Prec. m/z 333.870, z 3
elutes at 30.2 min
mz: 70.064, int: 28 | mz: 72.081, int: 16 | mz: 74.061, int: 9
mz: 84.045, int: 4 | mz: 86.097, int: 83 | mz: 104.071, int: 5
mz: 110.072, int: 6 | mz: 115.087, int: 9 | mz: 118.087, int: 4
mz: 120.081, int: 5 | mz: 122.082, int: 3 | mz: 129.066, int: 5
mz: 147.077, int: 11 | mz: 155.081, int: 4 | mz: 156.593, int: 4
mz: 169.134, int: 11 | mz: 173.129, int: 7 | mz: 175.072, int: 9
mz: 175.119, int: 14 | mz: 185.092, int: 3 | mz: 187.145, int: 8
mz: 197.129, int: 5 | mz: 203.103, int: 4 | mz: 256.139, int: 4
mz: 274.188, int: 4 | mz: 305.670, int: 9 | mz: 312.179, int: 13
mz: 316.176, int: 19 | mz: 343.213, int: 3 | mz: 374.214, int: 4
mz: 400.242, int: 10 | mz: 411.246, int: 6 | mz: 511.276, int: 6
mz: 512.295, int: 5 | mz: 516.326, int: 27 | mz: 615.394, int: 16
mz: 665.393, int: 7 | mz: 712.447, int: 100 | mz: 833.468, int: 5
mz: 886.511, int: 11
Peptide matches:
1) ISSPVNKVR | 99%
Calculated monoisotopic mass: 998.5873 Da; Cleavages seen: 7 of 8; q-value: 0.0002; Protein's organism: Homo sapiens
Annotation:
mz,ion
70.064,P immonium
72.081,V immonium
86.097,L/I immonium
147.077,int SS-CO
169.134,int PV-CO
173.129,a2
175.072,int SS
175.119,y1
185.092,int SP
197.129,int PV
274.188,y2
400.242,y7++
516.326,y4
615.394,y5
712.447,y6
886.511,y8

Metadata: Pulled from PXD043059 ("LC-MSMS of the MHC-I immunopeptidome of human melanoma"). This sample is of Homo sapiens origin. Recorded for this sample: extract: MHC class I immunoprecipitated peptides. The peptides under study were measured in the absence of a protease digestion step. These spectra were measured on orbitrap.